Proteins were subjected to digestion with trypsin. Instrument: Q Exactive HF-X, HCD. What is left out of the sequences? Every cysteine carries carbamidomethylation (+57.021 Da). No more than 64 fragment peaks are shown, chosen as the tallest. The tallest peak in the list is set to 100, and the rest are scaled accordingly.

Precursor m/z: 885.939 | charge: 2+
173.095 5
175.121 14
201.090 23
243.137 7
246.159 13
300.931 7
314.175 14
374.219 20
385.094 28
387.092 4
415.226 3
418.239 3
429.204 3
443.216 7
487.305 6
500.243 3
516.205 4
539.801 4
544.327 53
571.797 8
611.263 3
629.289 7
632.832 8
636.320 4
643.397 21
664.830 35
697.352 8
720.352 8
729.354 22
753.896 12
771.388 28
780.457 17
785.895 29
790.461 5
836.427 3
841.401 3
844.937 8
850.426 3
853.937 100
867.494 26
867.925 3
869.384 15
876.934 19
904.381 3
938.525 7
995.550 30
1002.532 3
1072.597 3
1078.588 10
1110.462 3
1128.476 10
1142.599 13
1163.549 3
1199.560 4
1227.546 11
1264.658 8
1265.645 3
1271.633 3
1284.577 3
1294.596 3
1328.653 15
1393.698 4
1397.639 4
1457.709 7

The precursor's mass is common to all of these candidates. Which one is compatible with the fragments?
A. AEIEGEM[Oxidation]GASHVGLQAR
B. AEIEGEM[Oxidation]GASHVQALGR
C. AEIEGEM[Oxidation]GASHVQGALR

Choice A (AEIEGEM[Oxidation]GASHVGLQAR).

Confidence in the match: 99%
Assignments: 175.121 -> y1+ +R, 246.159 -> y2+ +A, 374.219 -> y3+ +Q, 487.305 -> y4+ +L, 544.327 -> y5+ +G, 643.397 -> y6+ +V, 780.457 -> y7+ +H, 867.494 -> y8+ +S, 938.525 -> y9+ +A, 995.550 -> y10+ +G, 571.797 -> y11++ +M[Oxidation], 1271.633 -> y12+ +E, 636.320 -> y12++, 1328.653 -> y13+ +G, 664.830 -> y13++, 1457.709 -> y14+ +E, 729.354 -> y14++, 785.895 -> y15++ +I, 850.426 -> y16++ +E, 201.090 -> b2+ +AE, 314.175 -> b3+ +I, 443.216 -> b4+ +E, 500.243 -> b5+ +G, 629.289 -> b6+ +E, 904.381 -> b9+ +M[Oxidation]GA, 1128.476 -> b11+ +SH, 1227.546 -> b12+ +V, 1284.577 -> b13+ +G, 1078.588 -> y11-CH4SO+, 539.801 -> y11-CH4SO++, 1264.658 -> y13-CH4SO+, 632.832 -> y13-CH4SO++, 1393.698 -> y14-CH4SO+, 697.352 -> y14-CH4SO++, 720.352 -> y14-H2O++, 753.896 -> y15-CH4SO++, 1110.462 -> b11-H2O+, 1163.549 -> b12-CH4SO+, 173.095 -> a2+, 415.226 -> a4+, 853.937 -> precursor-CH4SO++, 876.934 -> precursor-H2O++, 243.137 -> int(EI), 429.204 -> int(EIEG)